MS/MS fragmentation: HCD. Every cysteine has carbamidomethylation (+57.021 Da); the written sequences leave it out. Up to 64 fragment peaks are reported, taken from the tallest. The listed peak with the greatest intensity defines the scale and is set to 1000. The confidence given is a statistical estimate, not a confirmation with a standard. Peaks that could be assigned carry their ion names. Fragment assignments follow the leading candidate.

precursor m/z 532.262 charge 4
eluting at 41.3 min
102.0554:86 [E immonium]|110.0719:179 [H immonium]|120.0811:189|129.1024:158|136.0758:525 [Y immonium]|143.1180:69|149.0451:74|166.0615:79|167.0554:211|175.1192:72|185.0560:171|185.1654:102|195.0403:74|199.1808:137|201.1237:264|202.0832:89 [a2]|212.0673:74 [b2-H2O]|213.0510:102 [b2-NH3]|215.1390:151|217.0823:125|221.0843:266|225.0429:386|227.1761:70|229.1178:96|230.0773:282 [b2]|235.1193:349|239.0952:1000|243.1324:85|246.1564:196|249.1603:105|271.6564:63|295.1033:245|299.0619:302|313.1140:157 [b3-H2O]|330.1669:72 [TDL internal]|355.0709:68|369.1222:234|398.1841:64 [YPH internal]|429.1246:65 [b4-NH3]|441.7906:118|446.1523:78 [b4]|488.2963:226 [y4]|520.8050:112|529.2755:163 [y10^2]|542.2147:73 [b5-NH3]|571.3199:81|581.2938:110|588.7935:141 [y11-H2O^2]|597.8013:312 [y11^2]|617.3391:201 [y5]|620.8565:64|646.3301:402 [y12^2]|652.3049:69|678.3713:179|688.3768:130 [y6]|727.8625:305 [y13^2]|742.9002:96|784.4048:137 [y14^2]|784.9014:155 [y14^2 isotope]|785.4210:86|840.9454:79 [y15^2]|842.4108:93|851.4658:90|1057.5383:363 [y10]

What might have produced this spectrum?
#1 DNTDLIYPHPNASAEKARN | very high, 99%

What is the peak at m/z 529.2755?
The peak at m/z 529.2755 comes from y10^2, that is, the last 10 residues (PNASAEKARN), charge 2+.

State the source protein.
TBC1 domain family member 2B (TBC1D2B, Q9UPU7), residues 169 to 187.

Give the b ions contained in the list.
b2 and b4.

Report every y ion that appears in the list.
y4, y5, y6, y10, y11, y12, y13, y14 and y15.